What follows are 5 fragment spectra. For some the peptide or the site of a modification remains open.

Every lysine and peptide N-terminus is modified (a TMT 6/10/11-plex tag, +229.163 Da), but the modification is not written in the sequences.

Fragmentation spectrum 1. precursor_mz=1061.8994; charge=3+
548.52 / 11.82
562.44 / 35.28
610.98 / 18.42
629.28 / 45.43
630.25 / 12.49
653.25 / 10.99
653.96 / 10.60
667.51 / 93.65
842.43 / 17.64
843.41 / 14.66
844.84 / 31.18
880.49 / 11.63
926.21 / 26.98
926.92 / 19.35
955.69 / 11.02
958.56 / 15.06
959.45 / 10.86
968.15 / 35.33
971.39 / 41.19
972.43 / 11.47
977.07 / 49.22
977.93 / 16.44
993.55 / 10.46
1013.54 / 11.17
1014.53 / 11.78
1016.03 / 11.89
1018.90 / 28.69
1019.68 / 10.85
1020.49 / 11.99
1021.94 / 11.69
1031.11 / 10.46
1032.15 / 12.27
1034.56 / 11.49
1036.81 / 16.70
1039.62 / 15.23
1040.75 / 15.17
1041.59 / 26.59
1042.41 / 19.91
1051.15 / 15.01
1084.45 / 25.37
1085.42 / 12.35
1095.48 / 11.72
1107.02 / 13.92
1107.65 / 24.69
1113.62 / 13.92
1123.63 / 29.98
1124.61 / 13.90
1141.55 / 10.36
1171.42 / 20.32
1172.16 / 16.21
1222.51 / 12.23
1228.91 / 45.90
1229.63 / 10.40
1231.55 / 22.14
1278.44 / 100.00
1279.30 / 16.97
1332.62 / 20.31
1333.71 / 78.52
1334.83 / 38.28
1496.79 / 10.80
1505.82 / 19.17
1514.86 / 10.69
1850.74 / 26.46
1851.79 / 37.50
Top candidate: EKPYFPIPEEYTFIQ(deam)NVPLEDR - tentative; EKPYFPIPEEYTFIQN(deam)VPLEDR - tentative
The doubt is over which residue is modified.
Ions assigned (best match): b5^2 = 562.44 | b6^2 = 610.98 | y5 = 629.28 | y5 isotope = 630.25 | b7^2 = 667.51 | y7 = 842.43 | b10^2 = 844.84 | b11^2 = 926.92 | b4-H2O = 958.56 | b12-H2O^2 = 968.15 | y8 = 971.39 | y8 isotope = 972.43 | b12^2 = 977.07 | y17-H2O^2 = 1021.94 | y17^2 = 1031.11 | b13-H2O^2 = 1041.59 | y9 = 1084.45 | y9 isotope = 1085.42 | b14^2 = 1107.02 | b5 = 1123.63 | b5 isotope = 1124.61 | b15^2 = 1171.42 | b16^2 = 1228.91 | y10 = 1231.55 | b17^2 = 1278.44 | y11 = 1332.62 | b7 = 1333.71 | b7 isotope = 1334.83 | y15 = 1850.74 | b11 = 1851.79

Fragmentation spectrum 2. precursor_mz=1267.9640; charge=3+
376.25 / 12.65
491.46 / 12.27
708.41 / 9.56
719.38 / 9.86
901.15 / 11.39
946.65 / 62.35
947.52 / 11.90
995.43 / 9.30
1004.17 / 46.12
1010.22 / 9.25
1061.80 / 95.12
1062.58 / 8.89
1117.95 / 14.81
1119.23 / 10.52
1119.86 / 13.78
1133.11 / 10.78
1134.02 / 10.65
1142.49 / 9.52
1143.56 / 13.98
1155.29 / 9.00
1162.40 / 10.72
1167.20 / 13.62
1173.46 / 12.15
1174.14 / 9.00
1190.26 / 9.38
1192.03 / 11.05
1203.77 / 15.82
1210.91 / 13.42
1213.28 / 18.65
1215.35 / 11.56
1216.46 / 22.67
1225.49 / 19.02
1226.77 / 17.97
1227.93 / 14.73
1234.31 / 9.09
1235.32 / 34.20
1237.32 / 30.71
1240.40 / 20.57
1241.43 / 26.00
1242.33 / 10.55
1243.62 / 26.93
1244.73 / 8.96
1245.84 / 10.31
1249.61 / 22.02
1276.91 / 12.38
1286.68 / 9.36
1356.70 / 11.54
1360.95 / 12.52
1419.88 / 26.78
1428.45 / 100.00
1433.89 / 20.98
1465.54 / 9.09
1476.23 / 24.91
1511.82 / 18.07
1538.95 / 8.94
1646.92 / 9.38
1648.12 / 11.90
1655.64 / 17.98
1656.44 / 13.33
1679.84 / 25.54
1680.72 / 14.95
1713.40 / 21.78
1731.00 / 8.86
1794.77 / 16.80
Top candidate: INHLEYEDQYKDDNFGEGNDGGILDDK selected as M+1 - fairly confident
Ions assigned: y1 = 376.25 | y2 = 491.46 | y4 = 719.38 | y7 = 946.65 | y7 isotope = 947.52 | b12^2 = 1004.17 | b13^2 or y8 = 1061.80 | b15^2 = 1192.03 | b8 = 1243.62 | b8 isotope = 1244.73 | b20^2 = 1428.45 | b22-H2O^2 = 1476.23 | y23-H2O^2 = 1538.95 | b25-H2O^2 = 1646.92 | y14 = 1679.84 | y14 isotope = 1680.72 | b26^2 = 1713.40 | y15 = 1794.77

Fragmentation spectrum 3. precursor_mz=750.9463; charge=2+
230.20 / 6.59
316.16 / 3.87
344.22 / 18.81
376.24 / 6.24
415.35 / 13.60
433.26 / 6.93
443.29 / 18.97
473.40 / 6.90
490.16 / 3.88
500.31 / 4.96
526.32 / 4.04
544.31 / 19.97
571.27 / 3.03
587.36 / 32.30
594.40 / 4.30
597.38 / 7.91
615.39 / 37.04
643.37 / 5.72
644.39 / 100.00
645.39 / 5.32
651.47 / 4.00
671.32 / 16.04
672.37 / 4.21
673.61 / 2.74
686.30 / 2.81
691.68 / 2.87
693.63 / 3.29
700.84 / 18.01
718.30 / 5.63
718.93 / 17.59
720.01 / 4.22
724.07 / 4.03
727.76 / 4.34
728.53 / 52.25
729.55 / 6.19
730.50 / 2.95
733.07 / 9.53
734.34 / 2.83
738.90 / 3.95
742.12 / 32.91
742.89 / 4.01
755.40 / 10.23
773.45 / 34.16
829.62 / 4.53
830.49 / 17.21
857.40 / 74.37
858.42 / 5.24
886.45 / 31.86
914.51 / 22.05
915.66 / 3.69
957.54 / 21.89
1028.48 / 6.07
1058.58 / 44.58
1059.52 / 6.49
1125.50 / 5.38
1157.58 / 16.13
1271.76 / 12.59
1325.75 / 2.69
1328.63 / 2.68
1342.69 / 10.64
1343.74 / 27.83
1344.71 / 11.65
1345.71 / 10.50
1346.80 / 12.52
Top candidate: NVTAIQ(deam)GPGGK - confident
Ions assigned: a1 = 316.16 | b1 = 344.22 | y1 = 376.24 | a2 or y2-H2O = 415.35 | y2 = 433.26 | b2 = 443.29 | y3 = 490.16 | b3-H2O = 526.32 | b3 = 544.31 | y4 = 587.36 | b4-H2O = 597.38 | b4 = 615.39 | y5 = 644.39 | y5 isotope = 645.39 | b5 = 728.53 | b5 isotope = 729.55 | parent-H2O^2 = 742.12 | y6-H2O = 755.40 | y6 = 773.45 | b6 = 857.40 | b6 isotope = 858.42 | y7 = 886.45 | b7 = 914.51 | b7 isotope = 915.66 | y8 = 957.54 | y9 = 1058.58 | y9 isotope = 1059.52 | b10 = 1125.50 | y10 = 1157.58

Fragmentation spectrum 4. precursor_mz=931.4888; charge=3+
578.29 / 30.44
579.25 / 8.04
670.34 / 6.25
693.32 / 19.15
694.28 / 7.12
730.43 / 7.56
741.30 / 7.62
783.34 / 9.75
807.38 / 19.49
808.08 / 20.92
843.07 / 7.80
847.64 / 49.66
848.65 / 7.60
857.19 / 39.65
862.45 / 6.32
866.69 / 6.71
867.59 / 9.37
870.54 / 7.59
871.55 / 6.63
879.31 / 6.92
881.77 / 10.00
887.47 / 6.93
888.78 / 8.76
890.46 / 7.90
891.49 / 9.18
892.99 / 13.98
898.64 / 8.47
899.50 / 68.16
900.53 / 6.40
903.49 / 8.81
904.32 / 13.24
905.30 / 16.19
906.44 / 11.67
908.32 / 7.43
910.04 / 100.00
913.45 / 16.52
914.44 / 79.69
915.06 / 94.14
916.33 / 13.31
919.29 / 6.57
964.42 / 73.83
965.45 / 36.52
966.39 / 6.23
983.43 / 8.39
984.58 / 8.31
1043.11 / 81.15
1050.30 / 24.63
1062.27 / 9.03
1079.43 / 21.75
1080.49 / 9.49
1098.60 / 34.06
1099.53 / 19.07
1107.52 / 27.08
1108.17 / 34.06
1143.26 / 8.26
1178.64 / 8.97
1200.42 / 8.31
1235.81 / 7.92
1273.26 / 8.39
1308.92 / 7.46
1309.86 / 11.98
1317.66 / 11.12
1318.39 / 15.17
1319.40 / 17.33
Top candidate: YNYLSLDSAKVN(deam)GVDDAANFR selected as M+1 - fairly confident
Ions assigned: y5 = 578.29 | y5 isotope = 579.25 | b3 = 670.34 | y6 = 693.32 | y6 isotope = 694.28 | b4 = 783.34 | b10^2 = 807.38 | y14^2 = 847.64 | b11^2 = 857.19 | b5 = 870.54 | y8-NH3 = 890.46 | b12^2 = 914.44 | y9 = 964.42 | y9 isotope = 965.45 | b6 = 983.43 | b15^2 = 1050.30 | y10 = 1079.43 | b7 = 1098.60 | b7 isotope = 1099.53 | b16^2 = 1107.52 | y19^2 or b17^2 = 1143.26 | b18^2 or y11 = 1178.64 | y20^2 = 1200.42 | b19^2 = 1235.81

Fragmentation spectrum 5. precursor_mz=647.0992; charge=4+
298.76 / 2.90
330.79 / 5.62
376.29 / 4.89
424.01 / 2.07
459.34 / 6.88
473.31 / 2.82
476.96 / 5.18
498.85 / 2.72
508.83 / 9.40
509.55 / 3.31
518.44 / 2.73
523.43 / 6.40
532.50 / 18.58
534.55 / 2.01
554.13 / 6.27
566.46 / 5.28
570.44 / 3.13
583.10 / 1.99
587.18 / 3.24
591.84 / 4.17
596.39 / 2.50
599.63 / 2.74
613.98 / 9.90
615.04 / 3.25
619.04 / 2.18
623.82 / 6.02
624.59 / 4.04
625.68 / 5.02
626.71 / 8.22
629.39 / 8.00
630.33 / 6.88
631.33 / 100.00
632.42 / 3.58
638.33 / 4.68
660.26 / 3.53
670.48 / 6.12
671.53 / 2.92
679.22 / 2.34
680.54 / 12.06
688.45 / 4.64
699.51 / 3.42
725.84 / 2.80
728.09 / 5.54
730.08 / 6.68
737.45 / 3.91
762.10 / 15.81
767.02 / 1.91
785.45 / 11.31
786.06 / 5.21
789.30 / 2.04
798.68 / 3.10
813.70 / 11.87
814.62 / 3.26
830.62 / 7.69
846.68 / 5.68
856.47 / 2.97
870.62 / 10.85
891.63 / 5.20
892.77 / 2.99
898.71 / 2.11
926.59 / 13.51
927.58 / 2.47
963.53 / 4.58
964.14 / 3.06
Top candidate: GIGIENIHYLN(deam)DGLWHM(ox)K - confident
Ions assigned: y2 = 523.43 | b8^2 = 532.50 | b4 = 570.44 | b9^2 = 613.98 | y9^2 = 680.54 | b5 = 699.51 | y10^2 = 762.10 | b12^2 = 785.45 | b6 = 813.70 | b6 isotope = 814.62 | y4 = 846.68 | b14^2 = 870.62 | b7 = 926.59 | b7 isotope = 927.58

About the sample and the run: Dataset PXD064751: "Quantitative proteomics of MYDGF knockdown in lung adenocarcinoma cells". Source species: Homo sapiens. Digested with trypsin. The fragmentation method was CID, and the measurements were made on Orbitrap Fusion Lumos. Low-resolution MS/MS; allow 0.5 m/z on fragment masses.